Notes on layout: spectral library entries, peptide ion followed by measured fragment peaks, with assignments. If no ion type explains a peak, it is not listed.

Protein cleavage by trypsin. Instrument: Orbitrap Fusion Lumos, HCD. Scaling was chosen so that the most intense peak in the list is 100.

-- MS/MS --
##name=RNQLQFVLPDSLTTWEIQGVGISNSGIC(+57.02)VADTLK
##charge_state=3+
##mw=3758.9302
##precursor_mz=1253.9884
[999.581,100%] b8 / [1434.734,67%] y14 / [1264.628,57%] y12 / [886.493,33%] b7 / [1590.826,26%] y16 / [1114.584,18%] b19(2+) isotope / [1063.542,17%] y10 / [806.410,16%] y7 /
[976.515,16%] y9 / [1177.586,15%] y11 / [964.993,15%] b16(2+) / [547.312,13%] y5 / [859.939,11%] y17(2+) / [1021.525,10%] b17(2+) / [640.350,10%] b5 / [798.440,8%] b14-H2O(2+) /
[476.274,8%] y4 / [147.112,8%] y1 / [1163.612,8%] b20(2+) / [1114.077,7%] b19(2+) / [971.580,6%] a8 / [260.197,6%] y2 / [361.243,6%] y3 / [787.414,6%] b6
Confidence: very strong, 99%

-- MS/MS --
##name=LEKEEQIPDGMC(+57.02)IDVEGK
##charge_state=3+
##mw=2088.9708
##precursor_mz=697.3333
[610.771,100%] y11(2+) / [1220.530,86%] y11 / [757.375,62%] b6 / [870.458,43%] b7 / [820.388,42%] y7 / [1123.486,33%] y10 / [1008.463,30%] y9 / [547.272,24%] y5 /
[204.134,18%] y2 / [660.354,16%] y6 / [215.139,15%] a2 / [740.350,13%] b6-NH3 / [601.765,13%] y11-H2O(2+) / [129.102,13%] y1-H2O / [133.043,11%] immonium C(cam) / [401.149,10%] int(PDGM) /
[515.243,10%] int(KEEQ) / [739.361,10%] b6-H2O / [852.448,9%] b7-H2O / [629.321,9%] b5 / [1202.527,8%] y11-H2O / [333.178,8%] y3 / [432.247,8%] y4 / [147.112,7%] y1 /
[243.135,7%] b2 / [379.187,7%] b6(2+) / [270.108,7%] int(PDG) / [130.086,5%] y1-NH3
Confidence: very strong, 99%

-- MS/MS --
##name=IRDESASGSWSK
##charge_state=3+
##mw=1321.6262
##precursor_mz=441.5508
[651.312,100%] y6 / [601.296,75%] b5 / [564.280,63%] y5 / [583.286,61%] b5-H2O / [672.336,53%] b6 / [514.263,40%] b4 / [234.146,32%] y2 / [159.092,28%] immonium W /
[573.300,25%] a5 / [644.342,25%] a6 / [129.103,23%] y1-H2O / [507.257,22%] y4 / [420.225,21%] y3 / [722.348,17%] y7 / [147.113,15%] y1 / [317.154,15%] y6-H2O(2+) /
[486.271,14%] a4 / [253.167,12%] b2-NH3 / [704.345,11%] y7-H2O / [326.160,10%] y6(2+) / [216.134,10%] y2-H2O / [633.299,10%] y6-H2O / [435.546,9%] precursor-H2O(3+) / [596.269,7%] y11-H2O(2+) /
[112.087,7%] immonium R-NH3 / [145.060,7%] int(SG) / [654.330,7%] b6-H2O / [130.086,7%] y1-NH3 / [385.216,7%] b3 / [301.151,6%] b5(2+) / [216.098,6%] int(ASG) / [159.079,6%] int(SA) /
[141.066,6%] int(SA-H2O) / [336.672,6%] b6(2+) / [274.119,5%] int(SW)
Confidence: very strong, 99%

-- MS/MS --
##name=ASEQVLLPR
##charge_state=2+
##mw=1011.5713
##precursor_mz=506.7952
[498.342,100%] y4 / [597.410,71%] y5 / [272.173,65%] y2 / [385.257,52%] y3 / [725.469,52%] y6 / [854.521,31%] y7 / [270.109,21%] b3-H2O / [175.119,15%] y1 /
[159.076,15%] b2 / [416.180,14%] b4 / [708.443,14%] y6-NH3 / [515.246,11%] b5 / [345.139,7%] int(SEQ) / [141.066,7%] b2-H2O / [131.081,6%] a2
Confidence: very strong, 99%